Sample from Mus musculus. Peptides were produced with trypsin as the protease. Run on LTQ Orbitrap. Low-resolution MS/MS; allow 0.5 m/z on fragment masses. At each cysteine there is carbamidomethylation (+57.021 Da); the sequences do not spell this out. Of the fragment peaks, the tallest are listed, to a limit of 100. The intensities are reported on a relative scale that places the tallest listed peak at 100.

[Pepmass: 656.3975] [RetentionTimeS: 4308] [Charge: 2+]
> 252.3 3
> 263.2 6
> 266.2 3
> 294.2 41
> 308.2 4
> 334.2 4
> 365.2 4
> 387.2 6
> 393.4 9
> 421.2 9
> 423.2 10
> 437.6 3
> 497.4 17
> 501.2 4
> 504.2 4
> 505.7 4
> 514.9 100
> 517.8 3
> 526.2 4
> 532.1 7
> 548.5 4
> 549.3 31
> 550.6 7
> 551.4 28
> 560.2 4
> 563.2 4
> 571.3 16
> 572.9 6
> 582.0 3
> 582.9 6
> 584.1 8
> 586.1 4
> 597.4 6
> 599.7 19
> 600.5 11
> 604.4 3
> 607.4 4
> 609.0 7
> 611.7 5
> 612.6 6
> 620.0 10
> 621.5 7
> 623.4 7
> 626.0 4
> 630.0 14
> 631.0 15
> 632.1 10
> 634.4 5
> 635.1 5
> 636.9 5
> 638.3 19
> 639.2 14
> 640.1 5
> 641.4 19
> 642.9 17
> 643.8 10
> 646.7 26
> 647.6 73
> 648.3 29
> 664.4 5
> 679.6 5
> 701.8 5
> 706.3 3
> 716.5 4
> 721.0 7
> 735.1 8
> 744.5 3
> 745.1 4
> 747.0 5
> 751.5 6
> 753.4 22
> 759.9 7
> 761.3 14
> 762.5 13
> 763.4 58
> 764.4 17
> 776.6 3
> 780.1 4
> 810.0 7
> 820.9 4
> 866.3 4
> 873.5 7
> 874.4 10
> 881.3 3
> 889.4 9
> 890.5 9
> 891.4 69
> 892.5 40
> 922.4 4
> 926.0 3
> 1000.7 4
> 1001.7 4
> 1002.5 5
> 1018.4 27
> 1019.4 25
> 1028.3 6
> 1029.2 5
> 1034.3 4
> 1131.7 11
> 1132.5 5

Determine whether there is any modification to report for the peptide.
Affirmative: a heavy SILAC label on R11.

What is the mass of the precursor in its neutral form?
1310.780 Da, found by subtracting 1.00728 from the m/z and multiplying the difference by 2.

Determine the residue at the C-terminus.
R = arginine.

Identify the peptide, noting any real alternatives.
LGLHQVLQELR[Label:13C(6)] 99%

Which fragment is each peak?
y_2+ 294.2, y_3+ 423.2, y_4+ 551.4, y_5+ 664.4, y_6+ 763.4, y_7+ 891.4, y_8++ 514.9, y_9++ 571.3, b_4+ 421.2, b_5+ 549.3, b_6+ 648.3, b_7+ 761.3, b_8+ 889.4, b_9+ 1018.4, b_10+ 1131.7, y_7-H2O+ 873.5, y_7-NH3+ 874.4, b_3-H2O+ 266.2, b_5-NH3+ 532.1, b_7-NH3+ 744.5, precursor-H2O++ 647.6, y_6+ iso1 764.4, y_7+ iso1 892.5

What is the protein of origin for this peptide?
Protein diaphanous homolog 1 (Diaph1, O08808), residues 332 to 342.

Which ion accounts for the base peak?
That peak, m/z 514.9, is y_8++: the last 8 residues (HQVLQELR), charge 2+.